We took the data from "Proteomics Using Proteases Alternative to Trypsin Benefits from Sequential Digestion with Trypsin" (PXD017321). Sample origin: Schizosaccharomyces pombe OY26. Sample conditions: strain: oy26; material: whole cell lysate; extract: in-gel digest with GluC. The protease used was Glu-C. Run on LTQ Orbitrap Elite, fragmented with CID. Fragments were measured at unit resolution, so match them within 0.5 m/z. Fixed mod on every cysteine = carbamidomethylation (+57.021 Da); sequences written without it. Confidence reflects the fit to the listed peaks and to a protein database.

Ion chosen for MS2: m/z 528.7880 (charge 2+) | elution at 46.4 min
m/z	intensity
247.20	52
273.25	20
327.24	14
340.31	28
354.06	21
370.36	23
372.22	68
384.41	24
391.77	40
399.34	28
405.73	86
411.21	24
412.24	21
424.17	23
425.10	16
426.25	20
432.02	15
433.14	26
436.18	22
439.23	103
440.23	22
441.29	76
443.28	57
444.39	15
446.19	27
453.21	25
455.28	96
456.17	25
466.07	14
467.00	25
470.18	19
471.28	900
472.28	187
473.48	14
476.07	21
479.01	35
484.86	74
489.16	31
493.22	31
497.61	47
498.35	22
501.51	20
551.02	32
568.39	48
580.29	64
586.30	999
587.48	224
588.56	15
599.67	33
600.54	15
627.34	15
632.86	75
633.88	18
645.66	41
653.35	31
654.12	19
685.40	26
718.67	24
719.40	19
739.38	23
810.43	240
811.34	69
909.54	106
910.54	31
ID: SGKVVPGGGAVE
Estimated confidence: 0.99
PTMs: none; Chemical formula: C45H77N13O16; Mass error: +0.3 ppm; Cleavages seen: 6 of 11; From protein: T-complex protein 1 subunit alpha (cct1, O94501); Location: 410-421; Precursor neutral mass: 1055.561 Da
Fragment annotation:
247.20	52	y2
273.25	20	none
327.24	14	none
340.31	28	none
354.06	21	none
370.36	23	none
372.22	68	b4
384.41	24	none
391.77	40	none
399.34	28	none
405.73	86	b10++
411.21	24	none
412.24	21	none
424.17	23	none
425.10	16	none
426.25	20	none
432.02	15	none
433.14	26	none
436.18	22	none
439.23	103	none
440.23	22	none
441.29	76	none
443.28	57	a5
444.39	15	none
446.19	27	none
453.21	25	b5-H2O
455.28	96	b11++
456.17	25	none
466.07	14	none
467.00	25	none
470.18	19	none
471.28	900	b5
472.28	187	b5 13C
473.48	14	none
476.07	21	none
479.01	35	none
484.86	74	none
489.16	31	y6
493.22	31	none
497.61	47	none
498.35	22	none
501.51	20	none
551.02	32	none
568.39	48	b6
580.29	64	none
586.30	999	y7
587.48	224	y7 13C
588.56	15	none
599.67	33	none
600.54	15	none
627.34	15	none
632.86	75	none
633.88	18	none
645.66	41	none
653.35	31	none
654.12	19	none
685.40	26	y8
718.67	24	none
719.40	19	none
739.38	23	b9
810.43	240	b10
811.34	69	b10 13C
909.54	106	b11
910.54	31	b11 13C